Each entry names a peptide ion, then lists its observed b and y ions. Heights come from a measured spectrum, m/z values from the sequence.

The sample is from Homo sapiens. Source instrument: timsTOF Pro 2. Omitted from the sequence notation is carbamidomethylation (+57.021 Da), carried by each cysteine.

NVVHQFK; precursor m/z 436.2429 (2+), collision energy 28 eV
294.181(2461) y(2)
313.187(1256) b(3)
422.240(5288) y(3)
450.246(576) b(4)
559.299(7173) y(4)
578.305(1885) b(5)
658.367(10000) y(5)
757.436(1047) y(6)

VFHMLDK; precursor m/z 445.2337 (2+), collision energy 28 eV
375.224(6558) y(3)
384.203(1639) b(3)
506.264(9019) y(4)
515.244(1803) b(4)
628.328(3936) b(5)
643.323(9019) y(5)
790.392(10000) y(6)

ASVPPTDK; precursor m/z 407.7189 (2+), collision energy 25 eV
262.140(885) y(2)
363.187(649) y(3)
460.240(2566) y(4)
557.293(10000) y(5)
656.361(1298) y(6)
743.393(1003) y(7)

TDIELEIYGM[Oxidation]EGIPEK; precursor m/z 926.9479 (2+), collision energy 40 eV
276.155(909) y(2)
330.166(3091) b(3)
373.208(7002) y(3)
459.209(9180) b(4)
486.292(3999) y(4)
543.314(4363) y(5)
572.293(4456) b(5)
672.356(4546) y(6)
701.335(5093) b(6)
814.419(2273) b(7)
819.392(2363) y(7)
876.413(10000) y(8)
977.483(2000) b(8)
1034.504(2546) b(9)
1039.476(2637) y(9)
1152.561(3181) y(10)

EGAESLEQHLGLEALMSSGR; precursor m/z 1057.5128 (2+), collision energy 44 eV
406.204(6431) y(4)
537.245(10000) y(5)
650.329(6431) y(6)
716.310(6431) b(7)
721.366(9521) y(7)
981.427(6191) b(9)

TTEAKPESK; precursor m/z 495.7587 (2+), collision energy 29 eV
234.145(2563) y(2)
332.145(4424) b(3)
363.187(1666) y(3)
403.182(1603) b(4)
460.240(4614) y(4)
531.277(2372) b(5)
588.335(1475) y(5)
659.372(10000) y(6)
757.373(705) b(7)
788.415(2372) y(7)
889.463(769) y(8)

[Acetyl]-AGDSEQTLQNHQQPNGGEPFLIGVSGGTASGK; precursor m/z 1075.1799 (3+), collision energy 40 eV
286.103(1576) b(3)
291.166(3357) y(3)
362.203(822) y(4)
373.135(685) b(4)
467.254(4727) y(11)^2
502.178(3767) b(5)
520.273(753) y(6)
577.294(2944) y(7)
630.237(2808) b(6)
645.856(8696) y(14)^2
664.326(10000) y(8)
676.297(2671) b(12)^2
710.378(3699) y(15)^2
731.284(5479) b(7)
738.888(2534) y(16)^2
740.327(4246) b(13)^2
763.394(822) y(9)
767.399(3152) y(17)^2
820.416(8628) y(10)
844.368(2397) b(8)
845.874(2397) b(15)^2
872.947(3972) y(19)^2
902.896(3494) b(17)^2
933.500(4177) y(11)
936.976(1506) y(20)^2
967.417(3494) b(18)^2
972.427(685) b(9)
1046.584(4590) y(12)
1069.535(2397) y(22)^2
1089.478(2671) b(20)^2
1126.556(2739) y(23)^2
1146.020(1370) b(21)^2
1190.586(1781) y(24)^2
1202.562(2261) b(22)^2
1223.529(2808) b(11)
1231.073(1506) b(23)^2
1247.128(3013) y(25)^2
1280.607(2397) b(24)^2
1290.705(2739) y(14)
1361.681(1918) y(27)^2
1479.646(685) b(13)

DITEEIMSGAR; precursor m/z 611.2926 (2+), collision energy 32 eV
229.118(2666) b(2)
303.178(1198) y(3)
330.166(1100) b(3)
390.210(2520) y(4)
459.209(636) b(4)
521.250(10000) y(5)
588.251(1614) b(5)
634.334(7700) y(6)
701.335(1002) b(6)
763.377(3765) y(7)
832.376(1223) b(7)
892.419(1785) y(8)
993.467(2520) y(9)